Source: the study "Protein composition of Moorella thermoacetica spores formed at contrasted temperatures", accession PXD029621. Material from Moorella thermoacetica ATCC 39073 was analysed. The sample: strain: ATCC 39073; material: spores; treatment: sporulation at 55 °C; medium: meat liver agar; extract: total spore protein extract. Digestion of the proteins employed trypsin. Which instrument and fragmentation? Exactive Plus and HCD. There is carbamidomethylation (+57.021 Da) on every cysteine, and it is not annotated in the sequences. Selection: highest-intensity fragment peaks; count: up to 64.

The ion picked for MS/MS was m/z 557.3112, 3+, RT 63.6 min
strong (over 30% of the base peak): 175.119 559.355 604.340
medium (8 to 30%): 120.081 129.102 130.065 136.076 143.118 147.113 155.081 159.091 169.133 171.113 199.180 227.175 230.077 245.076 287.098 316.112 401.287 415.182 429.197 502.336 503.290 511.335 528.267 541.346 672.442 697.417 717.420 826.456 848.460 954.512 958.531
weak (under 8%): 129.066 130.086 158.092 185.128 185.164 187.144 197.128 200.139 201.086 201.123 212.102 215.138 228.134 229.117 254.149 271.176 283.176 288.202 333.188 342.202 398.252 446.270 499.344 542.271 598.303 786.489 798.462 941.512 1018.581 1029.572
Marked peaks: 175.119 -> y(1) +R | 288.202 -> y(2) +L | 401.287 -> y(3) +L | 502.336 -> y(4) +T | 559.355 -> y(5) +G | 672.442 -> y(6) +I | 786.489 -> y(7) +N | 958.531 -> y(9) +GD | 1029.572 -> y(10) +A | 227.175 -> b(2) +IL | 342.202 -> b(3) +D | 158.092 -> y(1)-NH3 | 271.176 -> y(2)-NH3 | 541.346 -> y(5)-H2O | 941.512 -> y(9)-NH3 | 199.180 -> a(2) | 228.134 -> internal VAG | 287.098 -> internal GDN | 316.112 -> internal DEA | 415.182 -> internal DEAV | 429.197 -> internal LDEA
First choice: ILDEAVAGDNIGTLLR
Confidence: confident, 99%
Mods: none | Molecular formula: C72H124N20O25 | Calculated monoisotopic mass: 1668.9046 Da | Error: +4.3 ppm | Explained intensity: 43% | Backbone bonds with an ion: 11 of 15 | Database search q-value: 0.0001 | Neutral mass: 1668.912 Da